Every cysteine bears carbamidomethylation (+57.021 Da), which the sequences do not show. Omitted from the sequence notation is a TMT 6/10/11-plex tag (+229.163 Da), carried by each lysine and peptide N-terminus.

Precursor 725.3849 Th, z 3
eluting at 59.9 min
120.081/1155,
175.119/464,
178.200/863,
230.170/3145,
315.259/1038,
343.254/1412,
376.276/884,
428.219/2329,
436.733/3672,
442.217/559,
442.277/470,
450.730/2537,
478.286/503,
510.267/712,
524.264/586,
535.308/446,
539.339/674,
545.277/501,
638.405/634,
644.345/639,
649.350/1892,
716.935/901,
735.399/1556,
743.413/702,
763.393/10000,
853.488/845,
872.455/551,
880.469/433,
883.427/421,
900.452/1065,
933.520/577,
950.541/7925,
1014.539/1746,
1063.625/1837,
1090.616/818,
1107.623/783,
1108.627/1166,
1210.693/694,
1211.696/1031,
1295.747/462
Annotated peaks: y1 +R at 175.119, y4 +GPL at 442.277, y10 at 1014.539, b2 +TF at 478.286, b3 +G at 535.308, b4 +N at 649.350, b5 +N at 763.393, b6 +H at 900.452, b6^2 at 450.730, b7^2 +F at 524.264, y9-64 at 853.488, y10-64 at 950.541, y11-64 at 1063.625, y12-64 at 1210.693, b6-17 at 883.427, b6-17^2 at 442.217, a5 at 735.399, a6 at 872.455, F immonium at 120.081, tag ion at 230.170, y12-64+i at 1211.696
Sequence: TFGNNHFLPGASLM[+15.9949]GPLR
Assignment confidence: secure
Not ruled out: none found
Mods: oxidation on M14 | Bond coverage: 9 of 17 | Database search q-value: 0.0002 | Measured neutral mass: 2173.133 Da | Residues the ladder does not order: T1-F2, P9-M14, G15-L17

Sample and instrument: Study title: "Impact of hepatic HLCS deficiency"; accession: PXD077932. The sample originates from Mus musculus. Recorded for this sample: run type: fraction series; material: liver; genotype: Hlcs floxed; time: 24 h fasted; tmt mix: eGFP-injected control and iCre-injected Hlcs liver knockout; fraction: 11. Proteins were digested with trypsin. These are HCD spectra acquired on Orbitrap Fusion Lumos.